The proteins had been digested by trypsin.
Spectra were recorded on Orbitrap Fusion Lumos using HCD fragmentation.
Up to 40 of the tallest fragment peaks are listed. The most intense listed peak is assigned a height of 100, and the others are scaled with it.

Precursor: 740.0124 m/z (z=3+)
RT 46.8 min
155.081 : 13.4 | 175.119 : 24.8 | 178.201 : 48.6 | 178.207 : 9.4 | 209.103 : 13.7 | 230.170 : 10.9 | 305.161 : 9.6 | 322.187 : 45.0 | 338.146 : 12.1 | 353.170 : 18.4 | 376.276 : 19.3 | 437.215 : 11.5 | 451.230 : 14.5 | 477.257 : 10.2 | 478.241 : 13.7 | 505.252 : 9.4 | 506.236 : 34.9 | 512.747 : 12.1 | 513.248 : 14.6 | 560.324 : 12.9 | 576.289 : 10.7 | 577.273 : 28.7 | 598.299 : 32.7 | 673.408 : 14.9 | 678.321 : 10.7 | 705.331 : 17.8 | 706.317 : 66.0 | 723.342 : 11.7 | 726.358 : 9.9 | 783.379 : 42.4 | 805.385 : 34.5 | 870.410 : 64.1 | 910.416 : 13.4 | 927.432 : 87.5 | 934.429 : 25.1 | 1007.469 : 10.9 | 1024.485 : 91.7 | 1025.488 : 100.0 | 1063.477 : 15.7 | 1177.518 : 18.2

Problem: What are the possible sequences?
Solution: QGTVHAEVEENPGSGQFEFR
P(correct): 99%

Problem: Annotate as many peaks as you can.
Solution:
155.081: int PG
175.119: y1
209.103: int HA
305.161: y2-NH3
322.187: y2
338.146: int HAE
353.170: b7-H2O++
437.215: int VHAE
451.230: y3
505.252: b5-H2O
506.236: b5-NH3
512.747: y9++
513.248: y9++ isotope
576.289: b6-H2O
577.273: b6-NH3
598.299: y4
678.321: y18+++
705.331: b7-H2O
706.317: b7-NH3
723.342: b7
726.358: y5
783.379: y6
805.385: b8-NH3
870.410: y7
927.432: y8
934.429: b9-NH3
1024.485: y9
1025.488: y9 isotope
1063.477: b10-NH3
1177.518: b11-NH3